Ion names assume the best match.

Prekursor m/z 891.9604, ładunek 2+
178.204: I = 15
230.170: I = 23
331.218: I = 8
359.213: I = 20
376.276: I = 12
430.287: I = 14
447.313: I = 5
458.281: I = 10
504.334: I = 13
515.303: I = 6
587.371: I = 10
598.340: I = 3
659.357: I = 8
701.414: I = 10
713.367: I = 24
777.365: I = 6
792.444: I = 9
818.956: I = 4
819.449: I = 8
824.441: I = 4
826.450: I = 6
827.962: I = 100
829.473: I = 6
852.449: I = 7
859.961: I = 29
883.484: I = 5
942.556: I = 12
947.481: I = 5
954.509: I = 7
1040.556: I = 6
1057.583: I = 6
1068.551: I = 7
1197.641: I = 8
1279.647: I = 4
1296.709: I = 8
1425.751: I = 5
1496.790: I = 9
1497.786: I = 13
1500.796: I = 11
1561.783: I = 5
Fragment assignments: y(1) +K[TMT6plex] = 376.276, y(2) +A = 447.313, y(3) +G = 504.334, b(1) +[TMT6plex]-E = 359.213, b(2) +V = 458.281, b(3) +G = 515.303, b(5) +M[Oxidation]D = 777.365, y(4)-CH4SO = 587.371, y(5)-CH4SO = 701.414, y(6)-CH4SO = 829.473, y(7)-CH4SO = 942.556, y(8)-CH4SO = 1057.583, b(4)-CH4SO = 598.340, b(5)-CH4SO = 713.367, b(6)-CH4SO = 826.450, b(7)-CH4SO = 954.509, b(8)-CH4SO = 1068.551, a(1) = 331.218, a(2) = 430.287, p-CH4SO^2+ = 859.961, whole tag = 230.170
Match: [TMT6plex]-EVGM[Oxidation]DLQNM[Oxidation]GAK[TMT6plex]
Confidence: 99%
Bonds covered: 7 of 11
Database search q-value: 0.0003
Source protein: Hydroxyacid-oxoacid transhydrogenase, mitochondrial (Adhfe1, Q8R0N6)
Residues: 61-72
Species: Mus musculus
Observed mass: 1781.906 Da

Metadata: Biological source: Mus musculus. Experimental condition: run type: fraction series; material: liver; genotype: Hlcs floxed; time: 24 h fasted; tmt mix: eGFP-injected control and iCre-injected Hlcs liver knockout; fraction: 18. The protein sample was treated with trypsin for digestion. Mass spectrometer Orbitrap Fusion Lumos, fragmentation HCD.